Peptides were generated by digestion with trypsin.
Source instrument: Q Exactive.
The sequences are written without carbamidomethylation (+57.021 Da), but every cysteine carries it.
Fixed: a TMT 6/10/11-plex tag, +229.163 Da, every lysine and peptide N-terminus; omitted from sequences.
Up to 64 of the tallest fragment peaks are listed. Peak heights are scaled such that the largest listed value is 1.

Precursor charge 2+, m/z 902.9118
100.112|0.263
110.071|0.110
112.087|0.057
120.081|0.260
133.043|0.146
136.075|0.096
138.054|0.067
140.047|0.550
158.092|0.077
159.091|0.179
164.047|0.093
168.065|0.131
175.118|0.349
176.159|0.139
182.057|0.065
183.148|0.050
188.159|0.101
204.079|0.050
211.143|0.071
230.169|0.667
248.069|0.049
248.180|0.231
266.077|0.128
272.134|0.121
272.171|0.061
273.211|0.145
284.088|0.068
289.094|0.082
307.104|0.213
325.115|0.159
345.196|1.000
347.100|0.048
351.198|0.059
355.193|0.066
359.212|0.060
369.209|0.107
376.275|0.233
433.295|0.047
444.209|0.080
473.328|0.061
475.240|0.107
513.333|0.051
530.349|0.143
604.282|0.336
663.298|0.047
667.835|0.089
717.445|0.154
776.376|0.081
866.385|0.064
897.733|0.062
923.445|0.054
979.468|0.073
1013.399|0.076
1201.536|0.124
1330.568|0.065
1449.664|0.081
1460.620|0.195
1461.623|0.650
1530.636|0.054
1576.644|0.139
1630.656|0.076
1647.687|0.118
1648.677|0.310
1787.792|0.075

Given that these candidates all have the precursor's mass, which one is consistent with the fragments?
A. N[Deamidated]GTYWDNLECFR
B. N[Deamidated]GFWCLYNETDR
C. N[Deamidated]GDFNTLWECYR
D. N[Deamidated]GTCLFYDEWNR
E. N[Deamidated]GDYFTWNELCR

Option D.

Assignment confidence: almost certain
Labelled peaks: 175.118: y1+, 475.240: y3+, 604.282: y4+, 1460.620: y11+, 345.196: b1+, 663.298: b4+, 776.376: b5+, 923.445: b6+, 1201.536: b8+, 1330.568: b9+, 158.092: y1-NH3+, 272.134: y2-NH3+, 112.087: imm. R-NH3, 120.081: imm. F, 133.043: imm. C(cam), 136.075: imm. Y, 159.091: imm. W, 230.169: whole tag